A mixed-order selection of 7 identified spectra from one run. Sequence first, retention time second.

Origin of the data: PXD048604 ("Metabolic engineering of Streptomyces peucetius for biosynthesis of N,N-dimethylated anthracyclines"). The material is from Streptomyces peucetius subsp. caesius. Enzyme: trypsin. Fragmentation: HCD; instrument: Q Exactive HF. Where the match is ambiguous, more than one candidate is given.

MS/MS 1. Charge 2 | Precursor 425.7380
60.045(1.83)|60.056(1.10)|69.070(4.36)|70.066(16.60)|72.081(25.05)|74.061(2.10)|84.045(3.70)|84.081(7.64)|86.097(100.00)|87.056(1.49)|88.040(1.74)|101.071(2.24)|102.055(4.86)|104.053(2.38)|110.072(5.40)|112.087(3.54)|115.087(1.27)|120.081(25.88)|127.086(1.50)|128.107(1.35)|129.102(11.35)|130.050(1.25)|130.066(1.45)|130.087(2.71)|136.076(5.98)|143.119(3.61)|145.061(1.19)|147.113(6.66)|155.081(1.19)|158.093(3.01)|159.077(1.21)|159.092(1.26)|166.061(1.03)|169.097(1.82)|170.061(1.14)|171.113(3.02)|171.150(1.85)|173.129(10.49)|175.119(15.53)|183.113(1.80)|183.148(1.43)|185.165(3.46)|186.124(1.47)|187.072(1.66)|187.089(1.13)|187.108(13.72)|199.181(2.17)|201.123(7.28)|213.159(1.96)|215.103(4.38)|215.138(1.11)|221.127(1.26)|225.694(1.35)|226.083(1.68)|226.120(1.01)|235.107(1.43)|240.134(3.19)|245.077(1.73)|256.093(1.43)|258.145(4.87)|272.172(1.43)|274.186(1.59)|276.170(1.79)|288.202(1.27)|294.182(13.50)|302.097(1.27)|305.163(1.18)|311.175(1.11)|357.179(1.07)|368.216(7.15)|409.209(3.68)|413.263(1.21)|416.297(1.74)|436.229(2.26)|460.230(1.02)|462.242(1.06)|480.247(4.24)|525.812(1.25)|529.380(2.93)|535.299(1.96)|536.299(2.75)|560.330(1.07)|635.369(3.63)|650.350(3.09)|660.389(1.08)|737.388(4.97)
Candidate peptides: {"ISGIADFK": 0.99}
Fragment ions:
ion	m/z
immonium L/I	86.10
immonium F	120.08
y(2)	294.18
y(1)-H2O	129.10
a(2)	173.13
immonium K-NH3	84.08
b(2)	201.12
y(1)	147.11
y(7)	737.39
b(3)	258.15
y(4)	480.25
y(3)	409.21
internal GI-CO	143.12
b(3)-H2O	240.13
y(6)	650.35
internal GI	171.11
y(1)-NH3	130.09
immonium S	60.05
b(2)-H2O	183.11
y(2)-H2O	276.17
immonium D	88.04
internal AD	187.07
internal AD-CO	159.08
internal SG	145.06
internal GIAD	357.18
RT: 36.7 min

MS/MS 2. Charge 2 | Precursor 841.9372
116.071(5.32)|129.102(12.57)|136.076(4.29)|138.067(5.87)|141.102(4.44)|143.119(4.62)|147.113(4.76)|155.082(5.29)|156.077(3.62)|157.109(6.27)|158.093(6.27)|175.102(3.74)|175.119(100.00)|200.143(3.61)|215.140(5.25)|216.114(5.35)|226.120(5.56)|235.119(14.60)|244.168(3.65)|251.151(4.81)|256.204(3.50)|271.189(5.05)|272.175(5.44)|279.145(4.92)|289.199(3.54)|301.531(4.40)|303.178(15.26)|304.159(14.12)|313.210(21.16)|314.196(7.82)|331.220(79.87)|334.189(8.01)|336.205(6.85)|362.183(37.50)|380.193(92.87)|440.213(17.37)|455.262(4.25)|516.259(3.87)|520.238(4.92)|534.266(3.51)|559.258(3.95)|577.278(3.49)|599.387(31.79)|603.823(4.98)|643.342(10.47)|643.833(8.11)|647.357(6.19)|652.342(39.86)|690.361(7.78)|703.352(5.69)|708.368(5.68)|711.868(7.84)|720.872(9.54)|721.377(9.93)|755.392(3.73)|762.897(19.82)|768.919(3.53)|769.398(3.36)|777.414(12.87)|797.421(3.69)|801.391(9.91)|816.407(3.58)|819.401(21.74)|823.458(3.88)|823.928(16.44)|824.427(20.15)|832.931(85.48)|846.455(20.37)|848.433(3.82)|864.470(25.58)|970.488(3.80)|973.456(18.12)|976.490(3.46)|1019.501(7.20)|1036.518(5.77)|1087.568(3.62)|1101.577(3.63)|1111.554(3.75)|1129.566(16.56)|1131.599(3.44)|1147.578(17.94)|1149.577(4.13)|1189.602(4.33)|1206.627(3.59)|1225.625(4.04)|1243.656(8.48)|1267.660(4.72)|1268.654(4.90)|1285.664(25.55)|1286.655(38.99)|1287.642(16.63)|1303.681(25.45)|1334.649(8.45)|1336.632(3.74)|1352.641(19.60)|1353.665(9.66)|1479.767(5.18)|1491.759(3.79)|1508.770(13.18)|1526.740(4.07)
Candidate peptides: {"ELHPGIGDYALADRR": 0.99}
Fragment ions:
ion	m/z
y(1)	175.12
b(3)	380.19
precursor-H2O²⁺	832.93
y(2)	331.22
y(12)²⁺	652.34
y(12)-NH3	1286.66
b(3)-H2O	362.18
y(7)	864.47
y(12)-H2O	1285.66
y(12)	1303.68
b(8)	819.40
y(2)-H2O	313.21
y(7)-H2O	846.46
b(13)	1352.64
internal PGIGD	440.21
internal HP	235.12
y(14)²⁺	777.41
y(12)-H2O²⁺	643.34
y(13)²⁺ 13C	721.38
b(8)-H2O	801.39
y(13)²⁺	720.87
b(13)-H2O	1334.65
y(12)-NH3²⁺	643.83
y(13)-H2O²⁺	711.87
y(2)-NH3	314.20
y(9)-NH3	1019.50
y(1)-NH3	158.09
y(1)-H2O	157.11
b(6)	647.36
y(9)	1036.52
internal PG	155.08
a(2)	215.14
internal LH	251.15
y(11)-NH3	1189.60
immonium Y	136.08
b(5)-H2O	516.26
y(11)	1206.63
b(5)	534.27
y(10)-H2O	1131.60
RT: 35.4 min

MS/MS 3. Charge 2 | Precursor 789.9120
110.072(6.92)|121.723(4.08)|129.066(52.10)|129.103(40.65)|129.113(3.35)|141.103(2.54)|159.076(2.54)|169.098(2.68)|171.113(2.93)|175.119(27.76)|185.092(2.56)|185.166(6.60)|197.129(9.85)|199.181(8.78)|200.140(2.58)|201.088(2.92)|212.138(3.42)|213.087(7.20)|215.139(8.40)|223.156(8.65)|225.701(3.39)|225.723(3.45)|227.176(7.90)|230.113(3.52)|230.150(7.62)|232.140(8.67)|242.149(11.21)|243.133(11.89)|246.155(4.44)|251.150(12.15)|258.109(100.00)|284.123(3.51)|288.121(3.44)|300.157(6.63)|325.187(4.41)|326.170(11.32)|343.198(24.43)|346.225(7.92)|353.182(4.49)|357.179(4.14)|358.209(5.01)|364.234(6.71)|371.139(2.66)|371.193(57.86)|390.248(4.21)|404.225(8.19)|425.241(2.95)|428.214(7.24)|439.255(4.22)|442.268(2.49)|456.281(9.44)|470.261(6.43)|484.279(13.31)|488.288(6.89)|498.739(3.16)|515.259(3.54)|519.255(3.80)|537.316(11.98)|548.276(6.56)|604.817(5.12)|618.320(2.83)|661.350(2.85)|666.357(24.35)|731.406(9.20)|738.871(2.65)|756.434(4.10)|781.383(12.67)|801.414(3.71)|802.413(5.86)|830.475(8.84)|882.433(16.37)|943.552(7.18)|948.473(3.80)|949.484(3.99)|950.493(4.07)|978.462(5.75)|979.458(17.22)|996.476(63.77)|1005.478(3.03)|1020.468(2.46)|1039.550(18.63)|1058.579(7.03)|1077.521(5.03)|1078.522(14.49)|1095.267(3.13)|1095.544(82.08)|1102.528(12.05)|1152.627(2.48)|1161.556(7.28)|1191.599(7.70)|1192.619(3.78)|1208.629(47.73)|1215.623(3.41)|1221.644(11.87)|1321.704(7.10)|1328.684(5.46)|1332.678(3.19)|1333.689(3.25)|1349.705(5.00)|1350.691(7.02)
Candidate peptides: {"GAEIIVNTDEFSKR": 0.99}
Fragment ions:
ion	m/z
b(3)	258.11
y(9)	1095.54
y(8)	996.48
b(4)	371.19
b(2)	129.07
y(10)	1208.63
y(1)	175.12
a(4)	343.20
y(5)	666.36
y(8)-NH3	979.46
y(7)	882.43
y(9)-NH3	1078.52
b(5)	484.28
y(6)	781.38
y(4)	537.32
internal EI	243.13
a(5)	456.28
internal II-CO	199.18
internal EI-CO	215.14
internal II	227.18
y(10)-NH3	1191.60
y(11)	1321.70
y(9)²⁺	548.28
y(8)-H2O	978.46
y(10)²⁺	604.82
b(4)-H2O	353.18
y(3)	390.25
a(3)	230.11
immonium R	129.11
y(8)²⁺	498.74
internal AE	201.09
Probable co-eluting peptide: ADIQIPADIKPADGR (2+), giving y(2) 232.14, b(3) 300.16, b(4) 428.21, y(5) 515.26, y(7) 756.43, y(10) 1039.55
RT: 39.2 min

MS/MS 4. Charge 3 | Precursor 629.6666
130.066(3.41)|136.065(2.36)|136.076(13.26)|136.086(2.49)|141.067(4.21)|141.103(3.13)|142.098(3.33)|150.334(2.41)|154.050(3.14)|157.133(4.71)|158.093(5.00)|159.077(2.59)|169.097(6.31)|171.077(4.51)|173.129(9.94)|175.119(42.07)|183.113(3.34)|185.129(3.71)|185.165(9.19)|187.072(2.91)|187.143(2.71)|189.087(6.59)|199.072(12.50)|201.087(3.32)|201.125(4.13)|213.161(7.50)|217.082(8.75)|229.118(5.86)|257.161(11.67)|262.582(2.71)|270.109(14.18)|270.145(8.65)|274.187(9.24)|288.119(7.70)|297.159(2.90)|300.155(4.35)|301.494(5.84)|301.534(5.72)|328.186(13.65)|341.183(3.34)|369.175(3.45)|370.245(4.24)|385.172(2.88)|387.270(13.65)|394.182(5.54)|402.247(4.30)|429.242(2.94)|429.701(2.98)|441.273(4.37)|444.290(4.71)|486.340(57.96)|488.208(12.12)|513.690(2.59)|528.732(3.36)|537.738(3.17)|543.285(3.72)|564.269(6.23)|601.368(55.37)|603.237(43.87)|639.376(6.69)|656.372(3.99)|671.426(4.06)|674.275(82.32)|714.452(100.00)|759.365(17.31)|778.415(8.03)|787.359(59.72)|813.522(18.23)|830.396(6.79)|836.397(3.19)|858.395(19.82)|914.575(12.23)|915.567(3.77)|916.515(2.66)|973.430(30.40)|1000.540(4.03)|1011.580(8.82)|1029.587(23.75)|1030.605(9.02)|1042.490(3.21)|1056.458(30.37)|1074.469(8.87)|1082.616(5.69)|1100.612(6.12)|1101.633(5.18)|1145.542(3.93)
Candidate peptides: {"RSEDDALADTVLDVIVR": 0.99}
Fragment ions:
ion	m/z
y(6)	714.45
b(6)	674.28
b(7)	787.36
y(4)	486.34
y(5)	601.37
b(5)	603.24
y(1)	175.12
b(9)	973.43
b(10)-H2O	1056.46
y(9)	1029.59
b(8)	858.40
y(7)	813.52
a(7)	759.37
internal ADT-H2O	270.11
internal VLD	328.19
y(3)	387.27
internal SE-H2O	199.07
y(8)	914.58
b(4)	488.21
y(2)-NH3	257.16
internal TV-CO	173.13
y(2)	274.19
internal VL-CO	185.17
b(10)	1074.47
y(9)-H2O	1011.58
internal SE	217.08
internal ADT	288.12
internal VL	213.16
a(8)	830.40
internal SE-CO	189.09
internal LD	229.12
y(10)-H2O	1082.62
b(7)²⁺	394.18
y(1)-NH3	158.09
internal AL-CO	157.13
internal LDVI	441.27
internal DAL	300.16
y(3)-NH3	370.25
internal TV	201.13
internal AL	185.13
b(10)-H2O²⁺	528.73
internal TV-H2O	183.11
b(10)²⁺	537.74
b(8)²⁺	429.70
internal DA	187.07
internal DA-CO	159.08
RT: 65.0 min

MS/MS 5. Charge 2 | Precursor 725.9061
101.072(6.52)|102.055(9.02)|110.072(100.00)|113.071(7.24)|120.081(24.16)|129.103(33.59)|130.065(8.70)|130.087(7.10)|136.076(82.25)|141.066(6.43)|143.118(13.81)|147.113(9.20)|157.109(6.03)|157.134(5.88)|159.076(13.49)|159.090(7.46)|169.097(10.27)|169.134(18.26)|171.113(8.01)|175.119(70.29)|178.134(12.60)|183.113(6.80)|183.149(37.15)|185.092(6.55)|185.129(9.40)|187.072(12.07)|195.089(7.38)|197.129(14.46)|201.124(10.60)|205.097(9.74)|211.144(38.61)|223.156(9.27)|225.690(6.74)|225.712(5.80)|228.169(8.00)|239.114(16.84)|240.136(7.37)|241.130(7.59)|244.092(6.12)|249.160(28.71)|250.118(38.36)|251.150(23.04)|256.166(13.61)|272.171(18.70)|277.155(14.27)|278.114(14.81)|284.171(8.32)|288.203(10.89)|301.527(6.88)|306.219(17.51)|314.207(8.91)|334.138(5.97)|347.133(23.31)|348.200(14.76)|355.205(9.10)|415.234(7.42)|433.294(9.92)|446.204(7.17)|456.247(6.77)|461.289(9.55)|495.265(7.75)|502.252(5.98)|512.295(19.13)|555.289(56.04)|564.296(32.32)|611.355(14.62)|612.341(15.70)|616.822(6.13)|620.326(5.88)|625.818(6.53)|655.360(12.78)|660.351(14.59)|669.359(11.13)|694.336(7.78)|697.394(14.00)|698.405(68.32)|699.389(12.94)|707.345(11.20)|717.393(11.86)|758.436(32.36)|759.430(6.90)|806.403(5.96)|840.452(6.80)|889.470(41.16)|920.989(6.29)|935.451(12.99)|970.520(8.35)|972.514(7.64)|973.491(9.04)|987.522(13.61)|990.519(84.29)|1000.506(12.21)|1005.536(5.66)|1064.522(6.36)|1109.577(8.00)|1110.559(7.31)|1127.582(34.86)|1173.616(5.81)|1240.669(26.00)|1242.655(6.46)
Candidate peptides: {"LPLHTMFVSHLR": 0.99}
Fragment ions:
ion	m/z
immonium H	110.07
y(8)	990.52
y(1)	175.12
y(9)-H2O²⁺	555.29
y(7)	889.47
b(2)	211.14
a(2)	183.15
y(9)	1127.58
y(6)	758.44
y(9)²⁺	564.30
y(10)	1240.67
immonium F	120.08
internal LH	251.15
y(4)	512.30
b(3)-H2O	306.22
internal HT	239.11
y(5)	611.36
y(11)-H2O²⁺	660.35
precursor-NH3²⁺	717.39
y(11)²⁺	669.36
y(2)	288.20
a(4)	433.29
b(4)	461.29
internal LH-CO	223.16
y(8)-NH3	973.49
y(9)-H2O	1109.58
y(4)-NH3	495.27
y(8)-H2O	972.51
y(9)-NH3	1110.56
b(7)	840.45
y(1)-H2O	157.11
RT: 42.2 min

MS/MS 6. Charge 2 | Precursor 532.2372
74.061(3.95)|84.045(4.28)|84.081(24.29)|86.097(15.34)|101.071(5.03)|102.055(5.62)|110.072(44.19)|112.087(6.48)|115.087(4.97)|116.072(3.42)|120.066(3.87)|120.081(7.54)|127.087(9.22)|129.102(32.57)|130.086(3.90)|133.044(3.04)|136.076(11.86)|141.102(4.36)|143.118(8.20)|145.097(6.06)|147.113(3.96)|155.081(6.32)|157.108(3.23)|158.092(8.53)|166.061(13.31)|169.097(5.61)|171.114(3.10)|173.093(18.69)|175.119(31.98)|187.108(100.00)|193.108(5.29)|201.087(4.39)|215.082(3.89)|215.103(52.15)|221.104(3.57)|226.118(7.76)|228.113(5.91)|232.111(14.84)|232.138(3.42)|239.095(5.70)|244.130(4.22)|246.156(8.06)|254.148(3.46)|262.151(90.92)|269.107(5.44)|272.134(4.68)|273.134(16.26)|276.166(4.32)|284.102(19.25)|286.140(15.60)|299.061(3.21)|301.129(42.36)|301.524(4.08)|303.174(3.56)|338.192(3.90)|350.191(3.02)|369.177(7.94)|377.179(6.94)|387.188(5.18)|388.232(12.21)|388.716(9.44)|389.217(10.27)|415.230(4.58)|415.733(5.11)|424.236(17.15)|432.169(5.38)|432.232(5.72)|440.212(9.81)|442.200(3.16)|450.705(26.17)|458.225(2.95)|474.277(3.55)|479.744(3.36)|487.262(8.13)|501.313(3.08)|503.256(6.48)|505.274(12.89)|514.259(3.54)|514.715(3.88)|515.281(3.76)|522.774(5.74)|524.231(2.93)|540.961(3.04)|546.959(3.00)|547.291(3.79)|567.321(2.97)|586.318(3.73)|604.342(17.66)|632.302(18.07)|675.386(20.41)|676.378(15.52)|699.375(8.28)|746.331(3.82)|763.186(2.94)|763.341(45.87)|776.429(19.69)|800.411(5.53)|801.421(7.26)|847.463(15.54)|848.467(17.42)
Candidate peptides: {"YHMEDVNR": 0.99}
Fragment ions:
ion	m/z
y(6)	763.34
immonium H	110.07
b(2)	301.13
y(1)	175.12
y(7)²⁺	450.71
y(5)	632.30
a(2)	273.13
y(3)	388.23
immonium Y	136.08
y(1)-NH3	158.09
y(4)	503.26
immonium R-NH3	112.09
immonium E	102.06
b(3)	432.17
y(2)-NH3	272.13
immonium E-H2O	84.05
y(1)-H2O	157.11
RT: 20.7 min

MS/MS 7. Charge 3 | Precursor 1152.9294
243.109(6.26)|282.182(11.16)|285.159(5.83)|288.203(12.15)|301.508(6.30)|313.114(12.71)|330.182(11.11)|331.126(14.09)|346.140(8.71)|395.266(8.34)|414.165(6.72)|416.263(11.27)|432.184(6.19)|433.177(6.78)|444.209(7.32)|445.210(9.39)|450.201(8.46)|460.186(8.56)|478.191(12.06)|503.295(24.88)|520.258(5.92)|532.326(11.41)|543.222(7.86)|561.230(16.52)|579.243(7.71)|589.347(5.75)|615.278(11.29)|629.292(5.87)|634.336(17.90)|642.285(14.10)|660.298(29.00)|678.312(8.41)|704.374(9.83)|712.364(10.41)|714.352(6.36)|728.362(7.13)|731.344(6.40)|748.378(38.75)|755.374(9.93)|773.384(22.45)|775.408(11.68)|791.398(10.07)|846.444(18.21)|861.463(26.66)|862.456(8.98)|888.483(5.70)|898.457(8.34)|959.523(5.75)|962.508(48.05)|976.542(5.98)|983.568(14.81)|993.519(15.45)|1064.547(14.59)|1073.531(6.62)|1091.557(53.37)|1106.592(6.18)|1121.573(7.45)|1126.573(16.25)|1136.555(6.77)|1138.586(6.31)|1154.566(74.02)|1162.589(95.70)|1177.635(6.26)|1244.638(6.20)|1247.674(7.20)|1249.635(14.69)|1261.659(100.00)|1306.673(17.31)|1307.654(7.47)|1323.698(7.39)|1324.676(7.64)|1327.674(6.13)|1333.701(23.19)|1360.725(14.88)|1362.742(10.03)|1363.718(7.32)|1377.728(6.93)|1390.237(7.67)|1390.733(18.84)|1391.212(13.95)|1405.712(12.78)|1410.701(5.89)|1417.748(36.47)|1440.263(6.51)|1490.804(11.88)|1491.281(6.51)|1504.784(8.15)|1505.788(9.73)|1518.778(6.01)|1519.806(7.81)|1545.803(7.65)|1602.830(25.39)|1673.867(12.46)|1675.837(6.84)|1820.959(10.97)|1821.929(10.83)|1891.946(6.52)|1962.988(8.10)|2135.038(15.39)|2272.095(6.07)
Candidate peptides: {"GGTDFTVLPIALHGDAAFAGQGVVAETLNMSQLR": 0.99}
Fragment ions:
ion	m/z
y(11)	1261.66
y(10)	1162.59
y(9)	1091.56
y(8)	962.51
y(6)	748.38
y(13)	1417.75
b(7)-H2O	660.30
y(7)	861.46
y(15)	1602.83
y(4)	503.30
y(26)²⁺	1333.70
b(8)-H2O	773.38
y(27)²⁺ 13C	1390.73
y(5)	634.34
b(6)-H2O	561.23
y(21)	2135.04
y(12)	1360.73
b(4)	331.13
b(4)-H2O	313.11
y(16)	1673.87
y(2)	288.20
b(5)	478.19
internal PIALH	532.33
y(3)	416.26
internal PIA	282.18
y(17)	1820.96
b(8)	791.40
b(5)-H2O	460.19
a(5)	450.20
b(7)	678.31
internal LPIA	395.27
y(19)	1962.99
b(6)	579.24
y(27)²⁺	1390.24
y(14)	1545.80
y(26)-H2O²⁺	1324.68
y(22)²⁺	1136.56
y(9)-H2O	1073.53
y(6)-NH3	731.34
internal GQG	243.11
y(11)-NH3	1244.64
y(22)	2272.10
internal QGV	285.16
internal PIALHG	589.35
RT: 66.1 min